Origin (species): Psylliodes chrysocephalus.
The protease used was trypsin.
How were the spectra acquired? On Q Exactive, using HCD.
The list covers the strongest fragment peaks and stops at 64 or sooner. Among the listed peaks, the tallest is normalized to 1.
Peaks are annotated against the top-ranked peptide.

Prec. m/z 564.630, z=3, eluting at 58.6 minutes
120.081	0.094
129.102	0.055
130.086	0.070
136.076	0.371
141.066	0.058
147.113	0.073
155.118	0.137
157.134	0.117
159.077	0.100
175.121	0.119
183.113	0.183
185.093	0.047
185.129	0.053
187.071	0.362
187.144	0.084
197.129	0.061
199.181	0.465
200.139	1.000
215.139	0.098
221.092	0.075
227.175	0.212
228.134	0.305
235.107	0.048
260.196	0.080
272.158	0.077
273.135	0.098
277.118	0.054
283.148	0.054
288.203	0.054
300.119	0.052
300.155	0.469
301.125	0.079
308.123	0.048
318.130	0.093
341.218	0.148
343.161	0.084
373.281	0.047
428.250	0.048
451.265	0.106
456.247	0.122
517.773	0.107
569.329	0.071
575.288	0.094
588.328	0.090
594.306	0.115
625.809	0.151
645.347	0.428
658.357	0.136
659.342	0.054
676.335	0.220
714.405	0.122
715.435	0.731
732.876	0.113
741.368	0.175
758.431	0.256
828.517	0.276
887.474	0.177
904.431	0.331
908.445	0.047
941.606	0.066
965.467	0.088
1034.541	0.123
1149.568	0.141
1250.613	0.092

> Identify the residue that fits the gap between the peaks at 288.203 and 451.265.
Here the gap is 163.062, a match for tyrosine (Y) with its residue mass of 163.063.

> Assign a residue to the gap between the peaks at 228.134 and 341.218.
The gap is 113.084, which matches leucine or isoleucine (L/I), residue mass 113.084.

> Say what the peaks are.
175.121 y1 +R; 288.203 y2 +I; 451.265 y3 +Y; 588.328 y4 +H; 645.347 y5 +G; 758.431 y6 +I; 887.474 y7 +E; 1034.541 y8 +F; 517.773 y8^2+; 1149.568 y9 +D; 575.288 y9^2+; 1250.613 y10 +T; 625.809 y10^2+; 676.335 y11^2+ +T; 732.876 y12^2+ +L; 228.134 b2 +NL; 341.218 b3 +L; 200.139 a2; 187.144 int LT-CO; 197.129 int LT-H2O; 199.181 int LL-CO; 215.139 int LT; 227.175 int LL; 277.118 int FE; 300.119 int TTD-H2O; 300.155 int EIG; 318.130 int TTD; 120.081 imm(F); 136.076 imm(Y)

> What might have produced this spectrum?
{"NLLTTDFEIGHYIR": "firm, 99%"}

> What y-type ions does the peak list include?
y1, y2, y3, y4, y5, y6, y7, y8, y9, y10, y11 and y12.

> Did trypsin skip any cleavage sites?
No missed cleavages.

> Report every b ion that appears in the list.
b2 and b3.

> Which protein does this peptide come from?
Nucleosome assembly protein 1-like 1 (PSYICH_LOCUS3152, A0A9P0G8K8), residues 301 to 314.